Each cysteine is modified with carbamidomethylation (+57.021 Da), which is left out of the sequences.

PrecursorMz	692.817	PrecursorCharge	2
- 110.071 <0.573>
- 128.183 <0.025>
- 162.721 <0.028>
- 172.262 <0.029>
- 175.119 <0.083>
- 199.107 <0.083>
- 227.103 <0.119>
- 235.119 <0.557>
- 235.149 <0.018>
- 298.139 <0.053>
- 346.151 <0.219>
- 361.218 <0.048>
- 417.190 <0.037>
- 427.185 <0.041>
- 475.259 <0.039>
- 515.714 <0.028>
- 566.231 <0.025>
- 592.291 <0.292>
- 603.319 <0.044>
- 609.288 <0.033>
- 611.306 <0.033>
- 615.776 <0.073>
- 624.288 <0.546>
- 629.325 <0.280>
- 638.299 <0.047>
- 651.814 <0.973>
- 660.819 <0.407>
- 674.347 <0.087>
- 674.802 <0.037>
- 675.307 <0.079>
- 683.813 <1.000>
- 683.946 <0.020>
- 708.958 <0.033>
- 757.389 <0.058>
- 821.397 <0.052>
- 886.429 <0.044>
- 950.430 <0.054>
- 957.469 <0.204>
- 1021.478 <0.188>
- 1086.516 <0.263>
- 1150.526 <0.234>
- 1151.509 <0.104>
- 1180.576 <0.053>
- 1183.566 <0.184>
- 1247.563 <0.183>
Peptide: HPEAEM(ox)AQNSVR
Estimated confidence: 0.99
Modified residues: oxidation on M6; Molecular formula: C55H89N19O21S; Monoisotopic mass: 1383.6201 Da; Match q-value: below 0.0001; From protein: Junction plakoglobin (JUP, P14923); Residues: 466-477; Protein's organism: Homo sapiens; Measured neutral mass: 1383.619 Da
Explained peaks:
prec-H2O^2+: 683.813
immonium H: 110.071
b2: 235.119
y11^2+: 624.288
prec-CH4SO^2+: 660.819
y11-CH4SO^2+: 592.291
y10-CH4SO: 1086.516
y10: 1150.526
b3-H2O: 346.151
y9-CH4SO: 957.469
y9: 1021.478
y11-CH4SO: 1183.566
y11: 1247.563
int(PE): 227.103
y6: 674.347
y1: 175.119
int(PE-CO): 199.107
y11-NH3^2+: 615.776
y7-CH4SO: 757.389
y8: 950.430
int(PEA): 298.139
y7: 821.397
y3: 361.218
y5: 603.319
int(PEAE): 427.185
y4: 475.259
b4-H2O: 417.190

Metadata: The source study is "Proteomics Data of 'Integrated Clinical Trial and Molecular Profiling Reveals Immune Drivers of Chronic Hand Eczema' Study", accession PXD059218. Organism: Homo sapiens. Digest: trypsin. MS/MS on Orbitrap Exploris 480, fragmentation by HCD.